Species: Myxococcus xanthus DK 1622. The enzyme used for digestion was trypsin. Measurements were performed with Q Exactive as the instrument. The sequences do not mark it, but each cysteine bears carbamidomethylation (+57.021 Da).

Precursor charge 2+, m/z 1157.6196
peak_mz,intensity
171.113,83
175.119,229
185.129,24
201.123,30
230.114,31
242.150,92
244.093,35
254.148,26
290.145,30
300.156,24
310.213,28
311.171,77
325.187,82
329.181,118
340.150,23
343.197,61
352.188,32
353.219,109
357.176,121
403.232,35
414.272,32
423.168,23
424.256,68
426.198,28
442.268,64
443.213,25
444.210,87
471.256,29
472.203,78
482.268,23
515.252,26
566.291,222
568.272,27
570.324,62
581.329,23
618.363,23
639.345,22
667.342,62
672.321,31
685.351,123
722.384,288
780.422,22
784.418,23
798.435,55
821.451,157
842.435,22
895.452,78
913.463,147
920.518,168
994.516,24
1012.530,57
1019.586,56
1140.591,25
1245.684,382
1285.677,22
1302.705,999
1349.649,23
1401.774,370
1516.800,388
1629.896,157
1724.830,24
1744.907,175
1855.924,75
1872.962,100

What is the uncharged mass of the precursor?
Using (m/z − 1.00728) × 2, the mass is 2313.225 Da.

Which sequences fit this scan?
VAASLQDLDVGPEVVVGVYLDR [near certain, 99%]

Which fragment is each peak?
[(171.113, "b2"), (175.119, "y1"), (201.123, "internal-SL"), (230.114, "internal-AAS"), (242.150, "b3"), (244.093, "internal-QD"), (254.148, "internal-VGP"), (290.145, "y2"), (311.171, "b4-H2O"), (329.181, "b4"), (343.197, "internal-AASL"), (357.176, "internal-LQD"), (403.232, "y3"), (414.272, "a5"), (424.256, "b5-H2O"), (442.268, "b5"), (443.213, "internal-DLDV"), (444.210, "internal-SLQD"), (472.203, "internal-QDLD"), (566.291, "y4"), (570.324, "b6"), (581.329, "internal-PEVVVG"), (667.342, "b7-H2O"), (685.351, "b7"), (722.384, "y6"), (780.422, "b8-H2O"), (798.435, "b8"), (821.451, "y7"), (895.452, "b9-H2O"), (913.463, "b9"), (920.518, "y8"), (994.516, "b10-H2O"), (1012.530, "b10"), (1019.586, "y9"), (1245.684, "y11"), (1285.677, "y12-NH3"), (1302.705, "y12"), (1401.774, "y13"), (1516.800, "y14"), (1629.896, "y15"), (1744.907, "y16"), (1872.962, "y17")]

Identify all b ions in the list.
b2, b3, b4, b5, b6, b7, b8, b9 and b10.

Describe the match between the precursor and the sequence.
Referenced to the computed m/z of 1157.6181, the error is +1.3 ppm.